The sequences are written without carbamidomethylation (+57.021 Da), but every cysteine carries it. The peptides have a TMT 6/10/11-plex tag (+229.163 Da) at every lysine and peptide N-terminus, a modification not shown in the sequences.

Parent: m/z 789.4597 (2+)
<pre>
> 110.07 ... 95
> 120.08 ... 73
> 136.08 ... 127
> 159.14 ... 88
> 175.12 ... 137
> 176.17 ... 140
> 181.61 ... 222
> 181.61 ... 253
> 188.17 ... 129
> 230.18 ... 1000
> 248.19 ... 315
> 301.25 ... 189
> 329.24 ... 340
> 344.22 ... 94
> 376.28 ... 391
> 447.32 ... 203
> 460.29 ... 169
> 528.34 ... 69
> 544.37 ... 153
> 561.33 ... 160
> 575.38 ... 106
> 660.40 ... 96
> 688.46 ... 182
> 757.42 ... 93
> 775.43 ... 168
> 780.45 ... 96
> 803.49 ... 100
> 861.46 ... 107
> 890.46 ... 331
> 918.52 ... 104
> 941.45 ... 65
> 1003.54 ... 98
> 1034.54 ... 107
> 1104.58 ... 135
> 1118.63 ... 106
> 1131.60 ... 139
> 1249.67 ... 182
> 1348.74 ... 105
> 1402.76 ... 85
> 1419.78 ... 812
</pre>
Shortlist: {"VDGVFTADPAK": "90%"}
Elemental formula: C66[13C]8H118N14[15N]2O21; Calculated monoisotopic mass: 1576.8867 Da; Mass error: +11.5 ppm; Intensity explained: 25%; Protein: Uridylate kinase (pyrH, P0A7F1); Location: 167-177; Organism: Escherichia coli
Identified fragments:
- immonium F, 120.08
- a1, 301.25
- b1, 329.24
- y1, 376.28
- y2, 447.32
- y3, 544.37
- p-18(2+), 780.45
- b8, 1034.54
- b9, 1131.60
- y10, 1249.67

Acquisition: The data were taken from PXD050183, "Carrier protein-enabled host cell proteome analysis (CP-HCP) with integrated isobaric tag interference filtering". The sample comes from Escherichia coli. The sample: strain: DH5-alpha; material: cell lysate digest; medium: LB broth. Proteolysis was carried out with trypsin. For these measurements the instrument was Orbitrap Fusion and fragmentation was done by HCD.